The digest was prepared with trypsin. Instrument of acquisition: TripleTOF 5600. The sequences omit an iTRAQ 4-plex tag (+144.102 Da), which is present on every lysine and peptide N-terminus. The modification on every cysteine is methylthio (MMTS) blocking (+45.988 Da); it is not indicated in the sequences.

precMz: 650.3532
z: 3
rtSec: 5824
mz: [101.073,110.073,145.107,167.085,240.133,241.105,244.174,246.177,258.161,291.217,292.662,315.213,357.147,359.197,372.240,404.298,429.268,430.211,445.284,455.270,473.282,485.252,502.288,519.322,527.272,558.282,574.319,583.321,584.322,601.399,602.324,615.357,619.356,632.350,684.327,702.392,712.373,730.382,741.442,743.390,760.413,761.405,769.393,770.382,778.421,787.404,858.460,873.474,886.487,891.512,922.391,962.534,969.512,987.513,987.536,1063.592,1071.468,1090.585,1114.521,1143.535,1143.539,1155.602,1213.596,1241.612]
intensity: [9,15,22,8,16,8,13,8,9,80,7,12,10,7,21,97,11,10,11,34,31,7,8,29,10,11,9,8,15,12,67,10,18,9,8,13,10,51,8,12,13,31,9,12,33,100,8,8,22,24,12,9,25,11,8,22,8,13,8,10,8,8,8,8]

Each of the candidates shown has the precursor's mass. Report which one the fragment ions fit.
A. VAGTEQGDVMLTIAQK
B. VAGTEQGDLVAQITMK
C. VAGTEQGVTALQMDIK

C, VAGTEQGVTALQMDIK. Matched b and y ions by option: 8 for A, 8 for B and 16 for C.

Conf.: confident
Explained peaks: 145.107 whole tag | 244.174 b1 | 291.217 y1 | 315.213 b2 | 372.240 b3 | 404.298 y2 | 445.284 a4 | 455.270 b4-H2O | 473.282 b4 | 519.322 y3 | 584.322 b5-H2O | 602.324 b5 | 632.350 y4-H2O | 702.392 a6 | 712.373 b6-H2O | 730.382 b6 | 760.413 y5-H2O | 761.405 y5-NH3 | 769.393 b7-H2O | 770.382 b7-NH3 | 778.421 y5 | 787.404 b7 | 886.487 b8 | 891.512 y6 | 962.534 y7 | 969.512 b9-H2O | 987.513 b9 | 1063.592 y8